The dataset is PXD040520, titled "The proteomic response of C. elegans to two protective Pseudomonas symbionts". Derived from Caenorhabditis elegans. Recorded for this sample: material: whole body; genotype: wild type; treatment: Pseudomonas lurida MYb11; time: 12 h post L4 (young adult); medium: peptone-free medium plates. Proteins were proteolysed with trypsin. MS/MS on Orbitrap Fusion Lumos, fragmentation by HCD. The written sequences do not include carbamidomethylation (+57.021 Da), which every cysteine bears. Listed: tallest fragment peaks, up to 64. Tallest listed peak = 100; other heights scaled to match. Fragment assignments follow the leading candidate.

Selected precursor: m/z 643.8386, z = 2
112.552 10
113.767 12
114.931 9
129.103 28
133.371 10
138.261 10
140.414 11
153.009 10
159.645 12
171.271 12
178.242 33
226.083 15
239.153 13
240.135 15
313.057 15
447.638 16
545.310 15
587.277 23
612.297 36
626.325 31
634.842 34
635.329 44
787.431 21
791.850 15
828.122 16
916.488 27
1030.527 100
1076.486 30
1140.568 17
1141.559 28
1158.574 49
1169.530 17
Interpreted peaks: 545.31 y4; 787.43 y6 +EL; 916.49 y7 +E; 1030.53 y8 +N; 1158.57 y9 +Q; 1140.57 y9-H2O; 1141.56 y9-NH3; 239.15 b2-H2O; 240.14 b2-NH3; 634.84 prec-H2O^2; 635.33 prec-NH3^2
Top hit: KQNEELEQIR
Estimated probability: 99%
Modified residues: none
Calculated mass: 1285.6626 Da
Error: +0.0 ppm
Intensity explained: 50%
Backbone bonds with an ion: 5 of 9
Source protein: Troponin T (mup-2, Q27371)
Location: 345-354
Measured neutral mass: 1285.663 Da